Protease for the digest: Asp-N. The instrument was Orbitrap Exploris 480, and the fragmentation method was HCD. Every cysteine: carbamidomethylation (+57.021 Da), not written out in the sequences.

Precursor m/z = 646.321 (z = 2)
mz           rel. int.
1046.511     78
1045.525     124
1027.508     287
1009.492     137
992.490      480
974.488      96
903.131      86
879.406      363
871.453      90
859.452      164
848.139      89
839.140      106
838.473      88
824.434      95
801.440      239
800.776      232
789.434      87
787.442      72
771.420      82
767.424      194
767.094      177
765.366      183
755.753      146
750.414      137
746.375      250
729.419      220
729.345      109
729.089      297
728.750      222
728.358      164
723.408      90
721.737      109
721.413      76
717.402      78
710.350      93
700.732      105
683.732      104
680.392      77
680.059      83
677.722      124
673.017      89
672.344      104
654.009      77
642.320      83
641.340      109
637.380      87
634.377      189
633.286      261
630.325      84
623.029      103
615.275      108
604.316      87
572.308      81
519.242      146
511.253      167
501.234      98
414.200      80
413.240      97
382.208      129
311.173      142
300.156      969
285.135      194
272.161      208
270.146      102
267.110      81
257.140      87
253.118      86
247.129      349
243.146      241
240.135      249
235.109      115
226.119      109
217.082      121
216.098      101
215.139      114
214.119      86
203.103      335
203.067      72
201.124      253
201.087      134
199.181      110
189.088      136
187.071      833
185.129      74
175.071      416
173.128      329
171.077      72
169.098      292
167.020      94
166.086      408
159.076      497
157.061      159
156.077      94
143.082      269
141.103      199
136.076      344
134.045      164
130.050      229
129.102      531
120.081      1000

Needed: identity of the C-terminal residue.
Aspartate [D].

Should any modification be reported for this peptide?
Yes, the peptide carries deamidation on N7.

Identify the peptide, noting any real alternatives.
DAILNKN[Deamidated]TSSID
Estimated probability: 0.90
Not ruled out: DAILN[Deamidated]KNTSSID [0.05]

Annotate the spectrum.
134.045 (y1), 159.076 (a2), 187.071 (b2), 247.129 (y2), 272.161 (a3), 300.156 (b3), 413.240 (b4), 765.366 (y7), 871.453 (b8), 879.406 (y8), 974.488 (y9-H2O), 992.490 (y9), 1027.508 (b10-H2O), 1045.525 (b10)